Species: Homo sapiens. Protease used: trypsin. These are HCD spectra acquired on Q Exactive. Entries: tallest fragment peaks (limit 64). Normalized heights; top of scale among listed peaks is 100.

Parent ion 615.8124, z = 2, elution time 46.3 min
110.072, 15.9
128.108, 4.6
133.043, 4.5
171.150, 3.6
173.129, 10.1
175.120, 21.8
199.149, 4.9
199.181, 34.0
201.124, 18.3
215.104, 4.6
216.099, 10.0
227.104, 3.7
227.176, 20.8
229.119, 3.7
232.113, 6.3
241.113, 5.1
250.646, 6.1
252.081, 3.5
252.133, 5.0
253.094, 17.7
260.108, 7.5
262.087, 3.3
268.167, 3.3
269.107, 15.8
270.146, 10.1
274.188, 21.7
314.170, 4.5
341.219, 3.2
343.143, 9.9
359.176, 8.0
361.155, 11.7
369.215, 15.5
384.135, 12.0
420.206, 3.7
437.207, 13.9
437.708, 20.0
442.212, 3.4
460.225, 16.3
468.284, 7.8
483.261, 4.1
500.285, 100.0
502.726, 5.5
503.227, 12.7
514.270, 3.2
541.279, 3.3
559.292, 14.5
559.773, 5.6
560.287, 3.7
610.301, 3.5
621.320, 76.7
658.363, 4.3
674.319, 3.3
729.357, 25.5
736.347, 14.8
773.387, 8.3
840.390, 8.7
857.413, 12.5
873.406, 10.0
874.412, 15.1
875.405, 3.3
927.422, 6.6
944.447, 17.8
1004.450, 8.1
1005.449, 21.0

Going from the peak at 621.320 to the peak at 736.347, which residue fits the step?
Taking the difference yields 115.027, in agreement with aspartate (D), residue mass 115.027.

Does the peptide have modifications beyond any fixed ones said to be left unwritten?
Negative.

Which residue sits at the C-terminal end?
R = arginine.

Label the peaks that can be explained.
H immonium 110.072 | y1 175.120 | a2 199.181 | b2 227.176 | int. MHD 384.135 | y7^2+ 437.207 | y8^2+ 502.726 | b5 610.301 | y5 621.320 | y6 736.347 | y7 873.406 | y8 1004.450

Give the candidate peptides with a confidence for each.
IIMHDPFAMR
Conf.: confident, 99%
Other possibilities: -

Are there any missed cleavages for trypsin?
Zero.

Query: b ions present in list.
b2 and b5.

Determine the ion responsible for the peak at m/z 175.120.
The m/z 175.120 peak is y1, meaning the last residue (R), charge 1+.

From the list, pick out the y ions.
y1, y5, y6, y7 and y8.